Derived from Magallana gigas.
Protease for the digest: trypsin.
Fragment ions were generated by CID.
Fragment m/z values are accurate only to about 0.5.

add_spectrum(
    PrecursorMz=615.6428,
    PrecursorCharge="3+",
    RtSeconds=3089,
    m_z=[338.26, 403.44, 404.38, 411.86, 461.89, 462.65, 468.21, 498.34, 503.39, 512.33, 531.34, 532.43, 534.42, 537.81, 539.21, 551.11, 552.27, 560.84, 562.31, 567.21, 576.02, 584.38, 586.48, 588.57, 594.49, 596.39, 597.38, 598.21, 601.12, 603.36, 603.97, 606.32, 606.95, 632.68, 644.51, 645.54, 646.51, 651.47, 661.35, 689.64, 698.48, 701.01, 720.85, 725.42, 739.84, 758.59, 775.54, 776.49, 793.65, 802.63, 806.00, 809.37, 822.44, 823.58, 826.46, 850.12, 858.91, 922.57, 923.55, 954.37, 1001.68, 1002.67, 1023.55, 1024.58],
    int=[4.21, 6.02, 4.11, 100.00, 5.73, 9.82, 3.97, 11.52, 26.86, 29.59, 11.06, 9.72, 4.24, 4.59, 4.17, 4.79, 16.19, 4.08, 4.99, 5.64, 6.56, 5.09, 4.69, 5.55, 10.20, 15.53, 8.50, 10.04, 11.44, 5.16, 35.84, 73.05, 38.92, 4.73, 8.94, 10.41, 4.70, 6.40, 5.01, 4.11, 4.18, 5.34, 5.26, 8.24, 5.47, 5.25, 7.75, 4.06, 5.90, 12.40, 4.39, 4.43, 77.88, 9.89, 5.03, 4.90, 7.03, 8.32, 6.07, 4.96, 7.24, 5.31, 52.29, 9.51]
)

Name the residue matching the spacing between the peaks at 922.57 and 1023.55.
The gap amounts to 100.98; the matching residue is threonine (T) at residue mass 101.05.

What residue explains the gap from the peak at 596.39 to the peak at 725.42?
Observed difference: 129.03. Matching residue: glutamate (E). Residue mass: 129.04.

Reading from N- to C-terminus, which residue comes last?
Lysine (K)

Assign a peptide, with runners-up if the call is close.
AGLYRVDFTPEGAGTYK
Confidence: 99%

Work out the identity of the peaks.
{"411.86": "y8^2", "461.89": "b8^2", "462.65": "y9^2", "468.21": "y4", "503.39": "b9-18^2", "512.33": "b9^2", "560.84": "b10^2", "596.39": "y6", "725.42": "y7", "775.54": "b7", "776.49": "b7 iso1", "802.63": "y14^2", "822.44": "y8", "823.58": "y8 iso1", "922.57": "b8", "1023.55": "b9", "1024.58": "b9 iso1"}

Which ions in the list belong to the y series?
y4, y6, y7, y8, y9 and y14.